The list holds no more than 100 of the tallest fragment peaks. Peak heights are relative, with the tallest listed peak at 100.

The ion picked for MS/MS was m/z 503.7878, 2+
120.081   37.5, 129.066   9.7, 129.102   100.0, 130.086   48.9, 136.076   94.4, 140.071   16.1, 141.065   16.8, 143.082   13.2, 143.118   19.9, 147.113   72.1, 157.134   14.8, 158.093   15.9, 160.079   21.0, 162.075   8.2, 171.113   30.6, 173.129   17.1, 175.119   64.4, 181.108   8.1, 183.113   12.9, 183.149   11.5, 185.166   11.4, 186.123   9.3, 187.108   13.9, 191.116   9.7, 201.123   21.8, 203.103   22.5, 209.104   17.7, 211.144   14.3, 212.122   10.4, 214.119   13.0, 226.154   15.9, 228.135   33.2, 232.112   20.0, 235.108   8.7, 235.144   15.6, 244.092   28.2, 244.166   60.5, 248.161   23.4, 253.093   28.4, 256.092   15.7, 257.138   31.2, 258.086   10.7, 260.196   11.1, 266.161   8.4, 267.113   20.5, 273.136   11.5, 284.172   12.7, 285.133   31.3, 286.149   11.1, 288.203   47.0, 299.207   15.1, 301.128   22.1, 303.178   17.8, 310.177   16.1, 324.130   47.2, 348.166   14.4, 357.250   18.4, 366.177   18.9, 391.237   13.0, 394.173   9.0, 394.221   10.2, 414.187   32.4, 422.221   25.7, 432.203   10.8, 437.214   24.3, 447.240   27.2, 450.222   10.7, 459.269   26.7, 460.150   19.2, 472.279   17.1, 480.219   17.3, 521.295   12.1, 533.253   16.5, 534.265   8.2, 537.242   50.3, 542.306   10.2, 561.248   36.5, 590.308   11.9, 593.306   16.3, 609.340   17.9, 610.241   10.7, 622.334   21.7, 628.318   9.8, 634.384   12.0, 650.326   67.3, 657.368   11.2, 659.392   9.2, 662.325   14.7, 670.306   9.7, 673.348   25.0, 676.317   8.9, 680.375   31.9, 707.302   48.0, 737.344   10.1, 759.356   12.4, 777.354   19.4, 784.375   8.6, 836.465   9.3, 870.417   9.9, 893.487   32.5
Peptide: IGGVAHDLPK
Reliability: confident, 99%
PTMs: none | Molecular formula: C45H75N13O13 | Cleavages seen: 9 of 9 | Organism: Proteus mirabilis
Identified fragments: 129.10 = y1-H2O | 147.11 = y1 | 650.33 = b7 | 244.17 = y2 | 130.09 = y1-NH3 | 324.13 = int AHD | 228.14 = b3 | 893.49 = y9 | 680.38 = y6 | 171.11 = b2 | 437.21 = int AHDL | 622.33 = a7 | 143.12 = a2 | 366.18 = int HDL | 357.25 = y3 | 609.34 = y5 | 472.28 = y4 | 226.15 = y2-H2O | 214.12 = int GGV | 836.47 = y8

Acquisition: Species in the dataset: Candida albicans and Proteus mirabilis HI4320. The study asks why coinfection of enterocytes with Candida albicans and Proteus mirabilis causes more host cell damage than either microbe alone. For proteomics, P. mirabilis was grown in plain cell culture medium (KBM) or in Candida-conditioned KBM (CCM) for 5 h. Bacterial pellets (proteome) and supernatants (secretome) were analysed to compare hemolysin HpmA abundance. Sample details: strain: HI4320; medium: KBM cell culture medium; treatment: none (unconditioned medium); time: 5 h. Digestion: trypsin. MS/MS acquired on Q Exactive HF.